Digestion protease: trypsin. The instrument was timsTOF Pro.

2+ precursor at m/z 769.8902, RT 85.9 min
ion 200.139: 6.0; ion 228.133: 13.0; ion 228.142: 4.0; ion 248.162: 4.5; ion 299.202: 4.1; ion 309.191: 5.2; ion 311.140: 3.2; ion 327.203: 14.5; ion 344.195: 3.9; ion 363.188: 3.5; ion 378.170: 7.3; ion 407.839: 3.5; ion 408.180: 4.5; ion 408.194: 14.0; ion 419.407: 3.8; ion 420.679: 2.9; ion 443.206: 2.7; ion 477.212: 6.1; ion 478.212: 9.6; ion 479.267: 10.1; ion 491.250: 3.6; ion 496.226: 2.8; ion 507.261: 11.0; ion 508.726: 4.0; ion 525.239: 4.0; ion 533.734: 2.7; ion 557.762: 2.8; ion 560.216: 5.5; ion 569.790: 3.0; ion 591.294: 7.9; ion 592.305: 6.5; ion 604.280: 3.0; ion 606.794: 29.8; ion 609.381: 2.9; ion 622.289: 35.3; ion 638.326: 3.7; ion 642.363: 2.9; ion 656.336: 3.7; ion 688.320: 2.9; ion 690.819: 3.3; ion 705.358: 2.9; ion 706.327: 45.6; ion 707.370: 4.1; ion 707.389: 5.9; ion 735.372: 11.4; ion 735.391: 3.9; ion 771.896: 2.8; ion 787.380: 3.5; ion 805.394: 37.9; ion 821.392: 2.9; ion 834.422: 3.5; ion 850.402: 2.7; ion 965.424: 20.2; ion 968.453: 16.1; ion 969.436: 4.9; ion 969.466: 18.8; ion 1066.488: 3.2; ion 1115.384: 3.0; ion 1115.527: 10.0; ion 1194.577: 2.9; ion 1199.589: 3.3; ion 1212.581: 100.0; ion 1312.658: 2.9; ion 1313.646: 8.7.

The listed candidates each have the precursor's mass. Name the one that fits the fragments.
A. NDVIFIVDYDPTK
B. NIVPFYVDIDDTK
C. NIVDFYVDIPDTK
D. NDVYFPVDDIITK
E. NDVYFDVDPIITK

It's B: NIVPFYVDIDDTK. For the b and y ions, the match counts are 2 for A, 13 for B, 7 for C, 1 for D and 1 for E.

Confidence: firm
Annotation:
248.16  y2
363.19  y3
478.21  y4
591.29  y5
706.33  y6
805.39  y7
968.45  y8
1115.53  y9
1212.58  y10
606.79  y10++
656.34  y11++
228.13  b2
327.20  b3
688.32  y6-H2O
787.38  y7-H2O
1194.58  y10-H2O
309.19  b3-H2O
200.14  a2
311.14  int. FY
344.20  int. VPF
408.19  int. PFY
491.25  int. YVDI
507.26  int. VPFY
525.24  int. FYVD
622.29  int. PFYVD
735.37  int. PFYVDI